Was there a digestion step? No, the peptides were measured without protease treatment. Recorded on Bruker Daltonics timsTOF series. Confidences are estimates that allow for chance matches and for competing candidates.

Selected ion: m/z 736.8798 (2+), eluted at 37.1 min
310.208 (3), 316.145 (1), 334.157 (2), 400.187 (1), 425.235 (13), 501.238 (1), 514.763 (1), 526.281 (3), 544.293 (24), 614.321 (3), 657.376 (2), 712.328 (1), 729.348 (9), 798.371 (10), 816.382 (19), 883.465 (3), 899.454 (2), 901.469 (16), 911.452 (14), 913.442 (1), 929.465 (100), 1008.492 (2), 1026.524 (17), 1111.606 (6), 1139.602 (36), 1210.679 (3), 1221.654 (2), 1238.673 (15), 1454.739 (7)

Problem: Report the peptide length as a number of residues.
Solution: It has 13 residues.

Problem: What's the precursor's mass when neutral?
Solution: 1471.745 Da. Working: subtract the proton mass 1.00728 from the m/z, then multiply by 2.

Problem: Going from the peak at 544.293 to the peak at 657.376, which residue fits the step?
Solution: The observed gap, 113.083, agrees with the residue mass of leucine or isoleucine (L/I), 113.084.

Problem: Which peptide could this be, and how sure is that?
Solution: RETNLDSLPLVDT (prob. 99%)

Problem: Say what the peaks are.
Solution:
334.157  y3
544.293  y5
657.376  y6
501.238  b4
614.321  b5
729.348  b6
816.382  b7
929.465  b8
1026.524  b9
1139.602  b10
1238.673  b11
316.145  y3-H2O
526.281  y5-H2O
712.328  b6-NH3
798.371  b7-H2O
400.187  b7-NH3++
911.452  b8-H2O
1008.492  b9-H2O
1221.654  b11-NH3
901.469  a8
1111.606  a10
1210.679  a11
310.208  int PLV
425.235  int PLVD

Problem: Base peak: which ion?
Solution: Peak at m/z 929.465, assigned b8: the first 8 residues (RETNLDSL), charge 1+.

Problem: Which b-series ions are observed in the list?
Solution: b4, b5, b6, b7, b8, b9, b10 and b11.